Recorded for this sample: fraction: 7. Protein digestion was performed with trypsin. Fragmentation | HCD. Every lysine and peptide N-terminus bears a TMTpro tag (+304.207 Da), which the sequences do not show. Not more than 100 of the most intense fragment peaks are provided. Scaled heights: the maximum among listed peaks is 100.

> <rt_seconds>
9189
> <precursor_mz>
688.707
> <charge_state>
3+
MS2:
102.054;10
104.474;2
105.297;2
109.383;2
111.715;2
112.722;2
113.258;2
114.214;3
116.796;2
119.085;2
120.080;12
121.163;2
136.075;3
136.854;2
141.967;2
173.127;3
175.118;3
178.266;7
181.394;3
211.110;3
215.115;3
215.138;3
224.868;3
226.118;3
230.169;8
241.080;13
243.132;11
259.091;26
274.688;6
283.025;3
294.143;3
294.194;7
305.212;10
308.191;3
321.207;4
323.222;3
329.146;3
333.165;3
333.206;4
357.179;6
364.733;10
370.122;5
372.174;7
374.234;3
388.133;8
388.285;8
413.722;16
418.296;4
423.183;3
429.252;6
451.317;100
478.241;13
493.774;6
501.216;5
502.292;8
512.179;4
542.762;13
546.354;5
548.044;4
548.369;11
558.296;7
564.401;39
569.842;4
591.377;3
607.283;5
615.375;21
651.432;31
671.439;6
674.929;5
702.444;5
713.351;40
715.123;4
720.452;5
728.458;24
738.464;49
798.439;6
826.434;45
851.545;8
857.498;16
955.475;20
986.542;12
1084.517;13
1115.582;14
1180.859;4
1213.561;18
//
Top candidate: S[Phospho]QLLEEELSSLK - 99%
Modified residues: phosphorylation on S1
Theoretical neutral mass: 2063.1048 Da
Explained intensity: 68%
Bonds covered: 9 of 11
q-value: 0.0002
Precursor neutral mass: 2063.099 Da
Stretches of unproven order: S1-L3
Fragment assignments: imm E 102.054, int(LE-CO) 215.138, int(EE-H2O) 241.080, int(LE) 243.132, int(EE) 259.091, intact tag 305.212, int(EEE-H2O) 370.122, int(LEE) 372.174, int(EEE) 388.133, y(1) 451.317, int(LEEE) 501.216, b(2)-H3PO4 502.292, y(2) 564.401, b(3)-H3PO4 615.375, y(3) 651.432, b(3) 713.351, y(4)-H2O 720.452, b(4)-H3PO4 728.458, y(4) 738.464, a(4) 798.439, b(4) 826.434, y(5) 851.545, b(5)-H3PO4 857.498, b(5) 955.475, b(6)-H3PO4 986.542, b(6) 1084.517, b(7)-H3PO4 1115.582, b(7) 1213.561